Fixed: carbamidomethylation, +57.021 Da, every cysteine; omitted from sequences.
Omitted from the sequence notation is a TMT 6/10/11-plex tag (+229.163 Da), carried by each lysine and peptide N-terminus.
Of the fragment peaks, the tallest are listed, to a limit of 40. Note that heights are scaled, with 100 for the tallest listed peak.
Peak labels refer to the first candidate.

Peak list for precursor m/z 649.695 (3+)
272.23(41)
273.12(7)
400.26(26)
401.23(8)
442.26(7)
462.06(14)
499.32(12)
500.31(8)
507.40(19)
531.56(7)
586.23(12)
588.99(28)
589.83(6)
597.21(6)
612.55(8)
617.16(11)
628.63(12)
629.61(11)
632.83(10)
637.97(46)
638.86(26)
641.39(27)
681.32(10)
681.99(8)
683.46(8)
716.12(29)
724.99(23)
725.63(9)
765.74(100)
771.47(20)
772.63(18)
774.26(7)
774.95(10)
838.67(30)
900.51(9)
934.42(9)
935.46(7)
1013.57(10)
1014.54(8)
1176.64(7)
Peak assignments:
- 272.23: y2
- 400.26: y3
- 401.23: y3 iso1
- 442.26: b2
- 499.32: y4 or b3
- 507.40: b8++
- 586.23: y5
- 588.99: b9++
- 612.55: b4
- 617.16: b10++
- 632.83: y11++
- 681.32: b11++
- 683.46: b5
- 716.12: b12-H2O++ or y13-H2O++
- 724.99: y13++ or b12++
- 765.74: b13-H2O++
- 771.47: y7
- 838.67: b14++
- 900.51: b7
- 934.42: y8
- 1013.57: b8
- 1014.54: b8 iso1
- 1176.64: b9
Shortlist:
#1 LVGLAGCLYGQSVQPR - 99%
PTMs: only the fixed ones
Calculated monoisotopic mass: 1946.0611 Da
Cleavages seen: 10 of 15
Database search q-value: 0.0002
Order not shown by the fragments: L1-V2, G3-L4, G6-C7, S12-V13, P15-R16

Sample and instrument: Species of origin: Paratrimastix pyriformis. Sample conditions: material: cells; tmt channels: differential centrifugation subcellular fractions (LOPIT). For digestion, trypsin was used. Run on Orbitrap Fusion, fragmented with CID. The fragment scans are low resolution (about ±0.5 m/z).